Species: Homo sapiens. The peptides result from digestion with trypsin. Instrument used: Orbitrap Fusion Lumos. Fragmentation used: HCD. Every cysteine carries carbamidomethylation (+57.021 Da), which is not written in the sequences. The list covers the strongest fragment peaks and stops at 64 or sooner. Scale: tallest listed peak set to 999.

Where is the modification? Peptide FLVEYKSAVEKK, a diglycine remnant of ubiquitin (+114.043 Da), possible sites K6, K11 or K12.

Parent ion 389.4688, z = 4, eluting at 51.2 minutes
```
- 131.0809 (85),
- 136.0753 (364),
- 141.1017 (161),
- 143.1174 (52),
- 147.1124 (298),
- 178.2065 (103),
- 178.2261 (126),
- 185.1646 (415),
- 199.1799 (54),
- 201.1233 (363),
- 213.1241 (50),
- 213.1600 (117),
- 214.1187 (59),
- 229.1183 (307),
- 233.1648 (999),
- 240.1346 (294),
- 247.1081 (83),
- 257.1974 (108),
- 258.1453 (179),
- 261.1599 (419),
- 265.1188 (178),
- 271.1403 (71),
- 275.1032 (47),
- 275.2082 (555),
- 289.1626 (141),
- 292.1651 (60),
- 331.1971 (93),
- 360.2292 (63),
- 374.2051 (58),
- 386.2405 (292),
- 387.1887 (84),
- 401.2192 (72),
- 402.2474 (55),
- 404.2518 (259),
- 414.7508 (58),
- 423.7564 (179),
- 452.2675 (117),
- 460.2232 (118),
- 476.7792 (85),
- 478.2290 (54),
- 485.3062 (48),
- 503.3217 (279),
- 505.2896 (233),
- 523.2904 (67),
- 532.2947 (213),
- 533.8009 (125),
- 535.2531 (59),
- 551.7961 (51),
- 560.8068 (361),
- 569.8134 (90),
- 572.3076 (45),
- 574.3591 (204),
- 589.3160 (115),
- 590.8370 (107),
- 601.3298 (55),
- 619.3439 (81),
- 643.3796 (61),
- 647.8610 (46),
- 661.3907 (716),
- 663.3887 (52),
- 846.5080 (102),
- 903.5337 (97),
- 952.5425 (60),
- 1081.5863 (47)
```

The site that agrees with y2 at 275.2082, y4 at 503.3217 and y6 at 661.3907 is K6 and not K11. There is a fit between y1 at 147.1124, y2 at 275.2082 and y6 at 661.3907 and K6, and none between y1 at 147.1124, y2 at 275.2082 and y6 at 661.3907 and K12. The site turns out to be K6: FLVEYK[+114.0429]SAVEKK.

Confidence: 0.99
Annotated peaks: 233.16 = a2, 661.39 = y6, 275.21 = y2, 261.16 = b2, 185.16 = internal LV-CO, 136.08 = Y immonium, 201.12 = internal VE-CO, 229.12 = internal VE, 147.11 = y1, 240.13 = internal EK-H2O, 386.24 = y3-H2O, 503.32 = y4, 404.25 = y3, 574.36 = y5, 258.15 = internal EK, 533.80 = y8^2+, 213.16 = internal LV, 452.27 = y7^2+, 589.32 = y9-H2O^2+, 257.20 = y2-H2O, 903.53 = y7, 331.20 = y6^2+, 387.19 = internal SAVE, 360.23 = b3, 643.38 = y6-H2O, 535.25 = internal EYK[+114.0429], 485.31 = y4-H2O, 647.86 = y10^2+